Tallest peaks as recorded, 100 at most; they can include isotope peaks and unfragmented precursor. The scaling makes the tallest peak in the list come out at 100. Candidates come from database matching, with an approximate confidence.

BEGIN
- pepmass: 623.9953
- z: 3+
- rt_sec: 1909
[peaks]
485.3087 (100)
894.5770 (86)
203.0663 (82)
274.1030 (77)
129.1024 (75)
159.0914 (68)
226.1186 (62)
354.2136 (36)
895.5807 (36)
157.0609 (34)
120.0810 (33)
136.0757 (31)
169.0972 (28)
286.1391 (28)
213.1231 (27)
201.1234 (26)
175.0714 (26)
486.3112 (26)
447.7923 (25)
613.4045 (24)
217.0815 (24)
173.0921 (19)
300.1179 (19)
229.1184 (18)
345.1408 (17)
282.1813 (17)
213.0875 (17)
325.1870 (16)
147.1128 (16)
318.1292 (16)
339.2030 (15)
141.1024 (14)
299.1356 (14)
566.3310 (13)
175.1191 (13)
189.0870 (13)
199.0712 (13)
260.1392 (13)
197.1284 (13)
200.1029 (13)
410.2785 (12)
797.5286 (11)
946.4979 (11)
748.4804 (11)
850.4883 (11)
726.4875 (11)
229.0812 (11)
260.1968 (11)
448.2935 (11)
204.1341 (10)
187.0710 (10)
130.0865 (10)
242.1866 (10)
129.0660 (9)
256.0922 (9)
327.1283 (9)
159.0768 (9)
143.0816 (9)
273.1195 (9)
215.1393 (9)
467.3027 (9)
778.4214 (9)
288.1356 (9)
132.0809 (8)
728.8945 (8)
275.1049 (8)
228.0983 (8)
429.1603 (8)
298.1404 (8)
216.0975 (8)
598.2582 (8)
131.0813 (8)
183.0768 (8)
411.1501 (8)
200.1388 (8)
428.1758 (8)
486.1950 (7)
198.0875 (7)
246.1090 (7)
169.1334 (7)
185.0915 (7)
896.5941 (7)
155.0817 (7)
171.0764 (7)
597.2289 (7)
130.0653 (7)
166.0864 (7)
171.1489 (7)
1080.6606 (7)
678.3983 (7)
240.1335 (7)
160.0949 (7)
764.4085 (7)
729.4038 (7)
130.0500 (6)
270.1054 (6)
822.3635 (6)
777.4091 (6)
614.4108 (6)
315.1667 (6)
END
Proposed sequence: SDAAQSETWPAIKPQLK (prob. 0.99)
Chemical formula: C83H132N22O27; Error: +0.5 ppm; Backbone bonds with an ion: 11 of 16; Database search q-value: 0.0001; Peptide ends: one end was not made by the enzyme
Fragment ions:
m/z 129.1024: y(1)-H2O
m/z 130.0865: y(1)-NH3
m/z 147.1128: y(1)
m/z 159.0914: immonium W
m/z 160.0949: immonium W isotope
m/z 175.0714: a(2)
m/z 203.0663: b(2)
m/z 242.1866: y(2)-H2O
m/z 246.1090: a(3)
m/z 256.0922: b(3)-H2O
m/z 260.1968: y(2)
m/z 274.1030: b(3)
m/z 275.1049: b(3) isotope
m/z 282.1813: PAI internal
m/z 300.1179: SET-H2O internal
m/z 318.1292: SET internal
m/z 327.1283: b(4)-H2O
m/z 339.2030: PQL internal
m/z 345.1408: b(4)
m/z 354.2136: KPQ internal
m/z 410.2785: PAIK internal
m/z 447.7923: y(8)^2
m/z 448.2935: y(8)^2 isotope
m/z 485.3087: y(4)
m/z 486.3112: y(4) isotope
m/z 613.4045: y(5)
m/z 614.4108: y(5) isotope
m/z 726.4875: y(6)
m/z 797.5286: y(7)
m/z 894.5770: y(8)
m/z 895.5807: y(8) isotope
m/z 1080.6606: y(9)

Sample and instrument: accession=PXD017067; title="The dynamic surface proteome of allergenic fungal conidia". Experimental condition: organism: Alternaria alternata; material: resting conidia. The proteins were cleaved with trypsin. Spectra from Q Exactive.